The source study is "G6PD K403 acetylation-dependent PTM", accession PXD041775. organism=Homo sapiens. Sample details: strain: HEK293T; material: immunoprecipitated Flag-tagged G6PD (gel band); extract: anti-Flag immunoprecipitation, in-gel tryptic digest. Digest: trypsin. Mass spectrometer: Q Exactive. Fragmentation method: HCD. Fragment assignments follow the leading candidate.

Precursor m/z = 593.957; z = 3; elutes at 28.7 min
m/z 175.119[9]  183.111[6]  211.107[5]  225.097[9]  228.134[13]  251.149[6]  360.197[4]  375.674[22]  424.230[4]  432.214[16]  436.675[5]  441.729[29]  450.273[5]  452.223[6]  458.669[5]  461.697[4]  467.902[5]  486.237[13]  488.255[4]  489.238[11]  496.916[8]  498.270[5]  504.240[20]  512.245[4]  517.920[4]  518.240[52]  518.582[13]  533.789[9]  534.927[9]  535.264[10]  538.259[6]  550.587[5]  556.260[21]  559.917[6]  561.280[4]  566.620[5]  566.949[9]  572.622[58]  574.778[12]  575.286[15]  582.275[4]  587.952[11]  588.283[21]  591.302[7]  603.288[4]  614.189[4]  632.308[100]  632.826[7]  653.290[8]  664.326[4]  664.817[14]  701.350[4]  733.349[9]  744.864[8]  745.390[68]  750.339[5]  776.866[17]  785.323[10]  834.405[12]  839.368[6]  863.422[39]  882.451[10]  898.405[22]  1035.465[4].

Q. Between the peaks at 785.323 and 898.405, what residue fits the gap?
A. A residue mass of 113.084, that of leucine or isoleucine (L/I), matches the observed gap of 113.082.

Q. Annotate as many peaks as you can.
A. {"y1 +R": 175.12, "y3 +AN": 360.20, "y4 +Q": 488.26, "y5 +S": 575.29, "y6 +G": 632.31, "y7 +L": 745.39, "y8 +H": 882.45, "y8^2": 441.73, "y9^2 +L": 498.27, "y10^2 +A": 533.79, "y11^2 +N(deam)": 591.30, "y12^2 +M(ox)": 664.82, "y13^2 +H": 733.35, "y13^3": 489.24, "y14^2 +S": 776.87, "y15^3 +N": 556.26, "b2 +LN": 228.13, "b4 +SH": 452.22, "b7 +M(ox)N(deam)A": 785.32, "b8 +L": 898.41, "b9 +H": 1035.47, "b9^2": 518.24, "b10^2 +L": 574.78, "b11^2 +G": 603.29, "y13-CH4SO^2": 701.35, "y14-CH4SO^2": 744.86, "b2-NH3": 211.11, "b5-CH4SO": 535.26, "b8-CH4SO": 834.41, "a4": 424.23, "precursor-CH4SO^3": 572.62, "precursor-H2O^3": 587.95, "precursor-NH3^3": 588.28, "internal SH": 225.10, "internal LH": 251.15}

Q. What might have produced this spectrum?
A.
1. LNSHM(ox)N(deam)ALHLGSQANR [high]